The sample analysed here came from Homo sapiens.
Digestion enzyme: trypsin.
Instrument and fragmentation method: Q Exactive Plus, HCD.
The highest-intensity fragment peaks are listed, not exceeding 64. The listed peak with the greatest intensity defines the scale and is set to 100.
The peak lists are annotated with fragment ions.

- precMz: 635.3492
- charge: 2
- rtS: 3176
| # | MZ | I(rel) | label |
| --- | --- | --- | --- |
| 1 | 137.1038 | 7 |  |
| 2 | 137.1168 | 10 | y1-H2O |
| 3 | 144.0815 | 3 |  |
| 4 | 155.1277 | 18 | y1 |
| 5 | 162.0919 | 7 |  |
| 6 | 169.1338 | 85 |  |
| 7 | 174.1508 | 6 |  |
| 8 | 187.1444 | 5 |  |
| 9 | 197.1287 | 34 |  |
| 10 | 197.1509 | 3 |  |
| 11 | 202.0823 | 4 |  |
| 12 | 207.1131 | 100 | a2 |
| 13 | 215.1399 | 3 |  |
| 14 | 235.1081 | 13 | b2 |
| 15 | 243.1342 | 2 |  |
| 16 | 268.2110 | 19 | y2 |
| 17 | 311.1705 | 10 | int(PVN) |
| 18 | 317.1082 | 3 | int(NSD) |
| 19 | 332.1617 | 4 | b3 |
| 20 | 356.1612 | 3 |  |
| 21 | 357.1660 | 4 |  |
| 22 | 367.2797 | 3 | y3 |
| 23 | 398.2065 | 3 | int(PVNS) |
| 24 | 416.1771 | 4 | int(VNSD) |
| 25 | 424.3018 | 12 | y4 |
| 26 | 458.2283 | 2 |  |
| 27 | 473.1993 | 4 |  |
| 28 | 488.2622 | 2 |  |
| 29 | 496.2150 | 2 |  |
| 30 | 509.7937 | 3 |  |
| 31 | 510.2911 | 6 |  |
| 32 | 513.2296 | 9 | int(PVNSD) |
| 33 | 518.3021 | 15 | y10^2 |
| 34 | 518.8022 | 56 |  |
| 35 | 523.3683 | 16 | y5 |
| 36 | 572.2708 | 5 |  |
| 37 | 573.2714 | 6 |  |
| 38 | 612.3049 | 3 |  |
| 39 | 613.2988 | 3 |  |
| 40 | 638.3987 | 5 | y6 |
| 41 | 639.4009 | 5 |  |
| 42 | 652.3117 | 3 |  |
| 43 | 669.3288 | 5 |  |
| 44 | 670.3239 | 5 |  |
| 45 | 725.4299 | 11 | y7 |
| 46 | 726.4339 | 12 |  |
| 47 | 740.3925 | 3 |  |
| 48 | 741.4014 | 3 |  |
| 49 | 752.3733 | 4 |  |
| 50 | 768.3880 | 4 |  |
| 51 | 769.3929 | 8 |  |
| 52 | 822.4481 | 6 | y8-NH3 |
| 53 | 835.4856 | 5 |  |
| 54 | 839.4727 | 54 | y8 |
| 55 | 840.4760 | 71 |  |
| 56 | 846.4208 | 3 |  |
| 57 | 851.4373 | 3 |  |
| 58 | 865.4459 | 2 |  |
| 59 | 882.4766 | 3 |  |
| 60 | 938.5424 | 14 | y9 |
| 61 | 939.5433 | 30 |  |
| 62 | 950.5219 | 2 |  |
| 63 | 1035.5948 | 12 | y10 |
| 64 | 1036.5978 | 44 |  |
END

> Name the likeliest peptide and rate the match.
SFPVNSDVGVLK[+8.0142]
Match confidence: secure, 99%
Other possibilities: none

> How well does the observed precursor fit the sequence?
Error in ppm: -1.4 (calculated m/z 635.3501).

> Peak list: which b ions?
b2 and b3.

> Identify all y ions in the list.
y1, y2, y3, y4, y5, y6, y7, y8, y9 and y10.